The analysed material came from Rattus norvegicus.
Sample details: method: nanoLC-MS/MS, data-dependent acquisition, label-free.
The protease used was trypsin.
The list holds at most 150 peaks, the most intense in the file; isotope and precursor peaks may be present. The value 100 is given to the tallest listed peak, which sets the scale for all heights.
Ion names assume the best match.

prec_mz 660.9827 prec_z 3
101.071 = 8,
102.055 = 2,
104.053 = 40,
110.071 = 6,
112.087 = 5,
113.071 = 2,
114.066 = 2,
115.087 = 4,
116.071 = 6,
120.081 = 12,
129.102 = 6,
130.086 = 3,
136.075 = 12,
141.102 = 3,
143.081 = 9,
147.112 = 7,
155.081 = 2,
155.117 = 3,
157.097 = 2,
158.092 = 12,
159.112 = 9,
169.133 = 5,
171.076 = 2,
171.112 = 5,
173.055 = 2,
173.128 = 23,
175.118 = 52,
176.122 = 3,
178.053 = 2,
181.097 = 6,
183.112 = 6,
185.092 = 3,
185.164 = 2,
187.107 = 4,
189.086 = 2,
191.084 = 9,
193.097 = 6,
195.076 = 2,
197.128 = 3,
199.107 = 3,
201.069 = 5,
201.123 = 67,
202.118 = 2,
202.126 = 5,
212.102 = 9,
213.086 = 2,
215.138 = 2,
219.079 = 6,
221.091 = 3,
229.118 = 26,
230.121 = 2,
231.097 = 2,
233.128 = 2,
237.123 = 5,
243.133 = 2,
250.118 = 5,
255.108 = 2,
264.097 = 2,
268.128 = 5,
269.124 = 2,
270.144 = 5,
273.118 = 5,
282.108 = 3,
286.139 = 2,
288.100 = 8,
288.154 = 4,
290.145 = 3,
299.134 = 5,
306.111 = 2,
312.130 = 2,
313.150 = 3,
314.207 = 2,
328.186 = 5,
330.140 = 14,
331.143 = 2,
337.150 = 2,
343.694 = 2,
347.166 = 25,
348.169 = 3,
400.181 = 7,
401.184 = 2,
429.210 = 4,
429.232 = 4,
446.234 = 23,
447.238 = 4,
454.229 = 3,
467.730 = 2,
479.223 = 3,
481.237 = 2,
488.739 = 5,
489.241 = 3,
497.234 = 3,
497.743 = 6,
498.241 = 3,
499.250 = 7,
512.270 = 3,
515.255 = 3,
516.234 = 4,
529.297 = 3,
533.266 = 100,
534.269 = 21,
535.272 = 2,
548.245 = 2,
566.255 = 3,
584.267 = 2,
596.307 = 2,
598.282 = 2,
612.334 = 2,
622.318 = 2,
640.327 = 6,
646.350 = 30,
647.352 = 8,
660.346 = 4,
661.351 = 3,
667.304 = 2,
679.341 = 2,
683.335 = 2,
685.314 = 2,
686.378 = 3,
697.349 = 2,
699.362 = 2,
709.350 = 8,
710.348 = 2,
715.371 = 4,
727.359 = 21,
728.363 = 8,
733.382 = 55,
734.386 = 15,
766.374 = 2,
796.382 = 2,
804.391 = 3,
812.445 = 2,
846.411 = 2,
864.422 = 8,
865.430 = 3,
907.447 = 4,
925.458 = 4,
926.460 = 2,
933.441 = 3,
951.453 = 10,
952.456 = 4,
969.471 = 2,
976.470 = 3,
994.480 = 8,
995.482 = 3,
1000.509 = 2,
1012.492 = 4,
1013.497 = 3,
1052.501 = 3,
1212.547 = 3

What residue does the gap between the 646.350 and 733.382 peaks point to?
Observed difference: 87.032. Matching residue: serine (S). Residue mass: 87.032.

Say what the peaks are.
175.118 = y1 +R | 290.145 = y2 +D | 347.166 = y3 +G | 446.234 = y4 +V | 533.266 = y5 +S | 646.350 = y6 +I | 733.382 = y7 +S | 864.422 = y8 +M | 951.453 = y9 +S | 1052.501 = y10 +T | 173.055 = b2 +GD | 286.139 = b3 +I | 158.092 = y1-NH3 | 273.118 = y2-NH3 | 330.140 = y3-NH3 | 429.210 = y4-NH3 | 515.255 = y5-H2O | 715.371 = y7-H2O | 846.411 = y8-H2O | 933.441 = y9-H2O | 268.128 = b3-H2O | 129.102 = int(VG-CO) | 157.097 = int(VG) | 159.112 = int(SV-CO) | 171.076 = int(TS-H2O) | 171.112 = int(PT-CO) | 173.128 = int(SI-CO) | 181.097 = int(PT-H2O) | 183.112 = int(SI-H2O) | 185.092 = int(SP) | 187.107 = int(SV) | 189.086 = int(TS) | 191.084 = int(SM-CO) | 199.107 = int(PT) | 201.069 = int(SM-H2O) | 201.123 = int(SI) | 219.079 = int(SM) | 229.118 = int(DI) | 270.144 = int(SIS-H2O) | 288.100 = int(SMS-H2O) | 288.154 = int(SIS) | 306.111 = int(SMS) | 313.150 = int(QSP) | 328.186 = int(DIV) | 101.071 = imm(Q) | 104.053 = imm(M) | 112.087 = imm(R-NH3) | 176.122 = y1 iso1 | 202.126 = int(SI) iso1 | 230.121 = int(DI) iso1 | 331.143 = y3-NH3 iso1 | 348.169 = y3 iso1 | 447.238 = y4 iso1 | 534.269 = y5 iso1 | 535.272 = y5 iso2 | 647.352 = y6 iso1 | 734.386 = y7 iso1 | 865.430 = y8 iso1 | 952.456 = y9 iso1

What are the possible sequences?
GDIVMTQSPTSMSISVGDR, probability 99%

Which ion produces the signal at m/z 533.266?
Ion: y5. m/z: 533.266. Corresponds to the last 5 residues (SVGDR), charge 1+.

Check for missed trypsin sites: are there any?
None.

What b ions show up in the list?
b2 and b3.

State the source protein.
RCG56561 (rCG_56561, A6IA53), residues 20 to 38.